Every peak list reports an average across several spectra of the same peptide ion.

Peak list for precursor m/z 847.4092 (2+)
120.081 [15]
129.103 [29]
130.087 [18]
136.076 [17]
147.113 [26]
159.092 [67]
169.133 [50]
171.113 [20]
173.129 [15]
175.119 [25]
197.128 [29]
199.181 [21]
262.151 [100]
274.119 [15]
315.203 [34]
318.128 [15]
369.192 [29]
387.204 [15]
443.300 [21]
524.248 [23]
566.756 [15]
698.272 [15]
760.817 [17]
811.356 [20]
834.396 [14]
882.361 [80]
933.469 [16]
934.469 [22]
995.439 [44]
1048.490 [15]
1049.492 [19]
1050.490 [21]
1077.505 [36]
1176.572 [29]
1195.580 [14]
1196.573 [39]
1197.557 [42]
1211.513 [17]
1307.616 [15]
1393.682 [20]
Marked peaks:
y1	147.113
y3	315.203
y4	443.300
y9	1077.505
y10	1176.572
y11	1307.616
b3	387.204
y1-H2O	129.103
y1-NH3	130.087
b3-H2O	369.192
a2	173.129
immonium W	159.092
Possible sequences:
#1 ISWMVC[Carbamidomethyl]DMVEKPAK 0.90
Chemical formula: C74H120N18O21S3; Share of listed intensity explained: 31%; Source protein: Ribosomal RNA large subunit methyltransferase M (rlmM, P0ADR6); Species: Escherichia coli; Order not shown by the fragments: I1-W3, C6-E10, P12-A13

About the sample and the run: The sample analysed here came from Escherichia coli. Fragmented by HCD.